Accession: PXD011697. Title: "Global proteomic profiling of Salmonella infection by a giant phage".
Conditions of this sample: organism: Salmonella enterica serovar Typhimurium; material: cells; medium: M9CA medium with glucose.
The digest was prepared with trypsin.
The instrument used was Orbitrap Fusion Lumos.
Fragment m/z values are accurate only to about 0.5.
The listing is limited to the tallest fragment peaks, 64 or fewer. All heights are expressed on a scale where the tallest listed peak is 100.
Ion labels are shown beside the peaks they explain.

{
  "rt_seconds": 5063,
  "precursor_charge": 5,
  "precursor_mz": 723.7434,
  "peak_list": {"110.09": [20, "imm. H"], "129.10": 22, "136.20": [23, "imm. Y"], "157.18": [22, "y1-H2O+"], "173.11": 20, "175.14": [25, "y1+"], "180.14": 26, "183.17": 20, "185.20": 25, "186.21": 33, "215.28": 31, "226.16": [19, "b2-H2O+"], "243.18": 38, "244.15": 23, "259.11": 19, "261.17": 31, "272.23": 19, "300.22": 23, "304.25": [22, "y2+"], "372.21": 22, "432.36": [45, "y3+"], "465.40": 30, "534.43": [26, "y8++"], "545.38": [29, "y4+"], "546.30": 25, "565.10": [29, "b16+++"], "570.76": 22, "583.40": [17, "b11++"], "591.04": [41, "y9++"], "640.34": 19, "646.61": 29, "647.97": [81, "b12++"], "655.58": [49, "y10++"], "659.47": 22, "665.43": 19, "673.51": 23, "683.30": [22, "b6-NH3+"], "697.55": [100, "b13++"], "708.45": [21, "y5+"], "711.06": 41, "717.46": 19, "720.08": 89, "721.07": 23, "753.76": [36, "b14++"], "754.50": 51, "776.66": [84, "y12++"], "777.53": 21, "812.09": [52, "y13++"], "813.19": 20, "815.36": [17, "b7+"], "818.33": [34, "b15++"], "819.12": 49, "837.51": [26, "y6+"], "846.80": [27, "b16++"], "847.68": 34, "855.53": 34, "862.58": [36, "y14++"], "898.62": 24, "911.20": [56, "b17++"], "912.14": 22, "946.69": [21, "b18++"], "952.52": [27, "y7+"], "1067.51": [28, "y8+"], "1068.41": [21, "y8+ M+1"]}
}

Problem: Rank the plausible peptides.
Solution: DKHM[Oxidation]TADAAAHEVIEGQATALEELDDEYLKER, probability 99%

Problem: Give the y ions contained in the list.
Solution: y1, y2, y3, y4, y5, y6, y7, y8, y9, y10, y12, y13 and y14.